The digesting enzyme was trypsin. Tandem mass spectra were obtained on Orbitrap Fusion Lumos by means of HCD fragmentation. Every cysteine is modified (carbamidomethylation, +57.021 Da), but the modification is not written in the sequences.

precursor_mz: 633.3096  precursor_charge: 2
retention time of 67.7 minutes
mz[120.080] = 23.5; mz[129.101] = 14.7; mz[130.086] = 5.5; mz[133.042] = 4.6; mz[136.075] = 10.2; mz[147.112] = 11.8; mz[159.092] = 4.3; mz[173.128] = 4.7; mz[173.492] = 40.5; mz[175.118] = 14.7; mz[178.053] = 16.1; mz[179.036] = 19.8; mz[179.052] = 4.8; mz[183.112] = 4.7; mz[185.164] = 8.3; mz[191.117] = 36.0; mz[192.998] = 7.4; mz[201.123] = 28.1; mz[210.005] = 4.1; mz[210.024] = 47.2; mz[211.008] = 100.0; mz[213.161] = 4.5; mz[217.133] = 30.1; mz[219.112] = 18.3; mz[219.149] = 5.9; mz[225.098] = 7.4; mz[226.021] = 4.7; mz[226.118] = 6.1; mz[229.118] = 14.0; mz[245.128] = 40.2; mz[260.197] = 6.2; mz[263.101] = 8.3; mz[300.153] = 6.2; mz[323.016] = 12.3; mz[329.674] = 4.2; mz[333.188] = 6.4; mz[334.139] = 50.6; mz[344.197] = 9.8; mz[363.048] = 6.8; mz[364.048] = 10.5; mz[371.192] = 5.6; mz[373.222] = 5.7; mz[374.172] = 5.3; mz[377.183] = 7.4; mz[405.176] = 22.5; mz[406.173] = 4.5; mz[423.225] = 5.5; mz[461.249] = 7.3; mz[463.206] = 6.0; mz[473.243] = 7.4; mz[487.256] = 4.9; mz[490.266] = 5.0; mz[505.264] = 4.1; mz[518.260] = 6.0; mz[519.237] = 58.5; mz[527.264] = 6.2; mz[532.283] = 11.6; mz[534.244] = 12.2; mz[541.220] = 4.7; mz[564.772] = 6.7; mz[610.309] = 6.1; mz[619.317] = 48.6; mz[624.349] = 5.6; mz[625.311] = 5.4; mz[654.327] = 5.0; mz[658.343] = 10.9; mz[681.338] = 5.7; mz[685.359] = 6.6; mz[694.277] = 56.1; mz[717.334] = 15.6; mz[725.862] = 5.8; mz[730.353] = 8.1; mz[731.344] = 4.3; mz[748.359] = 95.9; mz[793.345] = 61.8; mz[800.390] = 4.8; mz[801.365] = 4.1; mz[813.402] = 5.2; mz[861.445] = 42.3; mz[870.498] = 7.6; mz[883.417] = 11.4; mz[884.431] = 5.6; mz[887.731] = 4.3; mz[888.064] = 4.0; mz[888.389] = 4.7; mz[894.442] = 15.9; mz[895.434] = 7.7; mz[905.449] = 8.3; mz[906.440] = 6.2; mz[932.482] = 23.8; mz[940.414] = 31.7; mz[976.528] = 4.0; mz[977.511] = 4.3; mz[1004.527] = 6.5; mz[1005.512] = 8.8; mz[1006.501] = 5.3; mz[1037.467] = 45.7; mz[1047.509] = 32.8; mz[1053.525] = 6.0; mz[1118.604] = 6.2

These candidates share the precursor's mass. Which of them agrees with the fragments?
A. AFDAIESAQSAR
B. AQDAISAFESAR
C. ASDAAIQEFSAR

AFDAIESAQSAR, listed as A. Matched b and y ions: 13 for A, 2 for B and 3 for C.

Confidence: 0.99
Assignments:
- y1+, 175.118
- y3+, 333.188
- y4+, 461.249
- y5+, 532.283
- y6+, 619.317
- y7+, 748.359
- y8+, 861.445
- y9+, 932.482
- y10+, 1047.509
- b2+, 219.112
- b3+, 334.139
- b4+, 405.176
- b5+, 518.260
- y7-H2O+, 730.353
- a2+, 191.117
- a4+, 377.183
- a5+, 490.266
- DAI internal, 300.153
- immonium F, 120.080